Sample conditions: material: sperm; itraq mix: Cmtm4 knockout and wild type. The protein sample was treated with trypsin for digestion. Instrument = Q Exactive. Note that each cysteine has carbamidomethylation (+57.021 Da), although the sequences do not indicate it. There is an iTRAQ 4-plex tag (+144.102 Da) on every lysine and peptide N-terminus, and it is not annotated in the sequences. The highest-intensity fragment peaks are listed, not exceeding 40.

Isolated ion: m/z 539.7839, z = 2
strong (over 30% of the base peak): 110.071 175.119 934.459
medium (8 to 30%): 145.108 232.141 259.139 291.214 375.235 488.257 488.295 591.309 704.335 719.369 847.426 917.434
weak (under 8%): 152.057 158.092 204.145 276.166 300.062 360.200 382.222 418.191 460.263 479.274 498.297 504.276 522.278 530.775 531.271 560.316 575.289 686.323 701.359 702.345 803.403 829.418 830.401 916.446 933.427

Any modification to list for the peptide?
The answer is no.

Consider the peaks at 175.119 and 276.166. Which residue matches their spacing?
The match is threonine (T): gap 101.047, residue mass 101.048.

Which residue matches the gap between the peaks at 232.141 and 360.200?
Gap: 128.059 | Match: glutamine (Q) | Residue mass: 128.059

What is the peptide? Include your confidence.
* SQQSEVTR [0.99]

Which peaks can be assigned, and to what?
145.108 is whole tag, 158.092 is y1-NH3, 175.119 is y1, 204.145 is a1, 232.141 is b1, 259.139 is y2-NH3, 276.166 is y2, 360.200 is b2, 375.235 is y3, 460.263 is a3, 488.257 is b3, 504.276 is y4, 530.775 is p-H2O^2, 531.271 is p-NH3^2, 575.289 is b4, 591.309 is y5, 686.323 is b5-H2O, 701.359 is y6-H2O, 702.345 is y6-NH3, 704.335 is b5, 719.369 is y6, 803.403 is b6, 829.418 is y7-H2O, 830.401 is y7-NH3, 847.426 is y7

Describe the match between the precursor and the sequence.
Taking 539.7841 as the calculated m/z, the error equals -0.4 ppm.

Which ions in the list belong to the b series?
b1, b2, b3, b4, b5 and b6.

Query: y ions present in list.
y1, y2, y3, y4, y5, y6 and y7.

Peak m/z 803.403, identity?
m/z 803.403, ion b6, the first 6 residues (SQQSEV), charge 1+.